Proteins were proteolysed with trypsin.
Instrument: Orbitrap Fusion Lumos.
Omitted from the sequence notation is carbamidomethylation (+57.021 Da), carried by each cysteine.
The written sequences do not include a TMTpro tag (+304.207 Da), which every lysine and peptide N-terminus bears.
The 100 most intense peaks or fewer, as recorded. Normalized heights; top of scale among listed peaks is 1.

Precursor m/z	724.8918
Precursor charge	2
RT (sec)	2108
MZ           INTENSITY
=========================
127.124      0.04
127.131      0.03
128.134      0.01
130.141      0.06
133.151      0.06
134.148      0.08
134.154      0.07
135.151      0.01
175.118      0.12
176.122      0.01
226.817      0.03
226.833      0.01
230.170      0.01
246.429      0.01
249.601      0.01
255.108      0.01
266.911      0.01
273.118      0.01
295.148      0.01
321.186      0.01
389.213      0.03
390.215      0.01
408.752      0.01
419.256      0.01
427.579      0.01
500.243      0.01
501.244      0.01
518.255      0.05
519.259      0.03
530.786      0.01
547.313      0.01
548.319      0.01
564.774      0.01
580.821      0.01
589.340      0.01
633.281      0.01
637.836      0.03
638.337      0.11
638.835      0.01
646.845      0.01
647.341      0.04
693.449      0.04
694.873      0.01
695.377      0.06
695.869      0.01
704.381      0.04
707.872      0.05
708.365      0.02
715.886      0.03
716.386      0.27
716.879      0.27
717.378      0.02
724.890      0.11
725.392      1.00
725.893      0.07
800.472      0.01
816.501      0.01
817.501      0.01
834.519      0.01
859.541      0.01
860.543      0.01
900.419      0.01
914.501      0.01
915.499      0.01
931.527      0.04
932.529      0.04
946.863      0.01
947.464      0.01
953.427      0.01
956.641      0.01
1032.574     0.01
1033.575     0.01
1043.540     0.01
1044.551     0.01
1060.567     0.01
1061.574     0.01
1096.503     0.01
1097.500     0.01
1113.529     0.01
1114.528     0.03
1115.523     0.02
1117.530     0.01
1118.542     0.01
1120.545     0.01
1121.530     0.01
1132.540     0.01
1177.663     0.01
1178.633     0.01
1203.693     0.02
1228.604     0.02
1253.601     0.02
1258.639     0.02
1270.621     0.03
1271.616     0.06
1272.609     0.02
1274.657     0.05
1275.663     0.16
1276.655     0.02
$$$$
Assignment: NQLRDEVDR
Assignment confidence: very high, 99%
Calculated mass: 1447.7704 Da
Precursor mass error: -0.9 ppm
Bonds covered: 6 of 8
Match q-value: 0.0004
Ions assigned: 175.118 = y1+, 389.213 = y3+, 518.255 = y4+, 633.281 = y5+, 419.256 = b1+, 547.313 = b2+, 816.501 = b4+, 408.752 = b4++, 931.527 = b5+, 1060.567 = b6+, 530.786 = b6++, 1274.657 = b8+, 637.836 = b8++, 273.118 = y2-NH3+, 500.243 = y4-H2O+, 914.501 = b5-NH3+, 1043.540 = b6-NH3+, 1032.574 = a6+, 715.886 = precursor-H2O++, 724.890 = precursor++, 127.124 = tag reporter, 127.131 = tag reporter, 128.134 = tag reporter, 130.141 = tag reporter, 133.151 = tag reporter, 134.148 = tag reporter, 134.154 = tag reporter, 135.151 = tag reporter, 176.122 = y1+ isotope, 390.215 = y3+ isotope, 501.244 = y4-H2O+ isotope, 519.259 = y4+ isotope, 548.319 = b2+ isotope, 817.501 = b4+ isotope, 915.499 = b5-NH3+ isotope, 932.529 = b5+ isotope, 1033.575 = a6+ isotope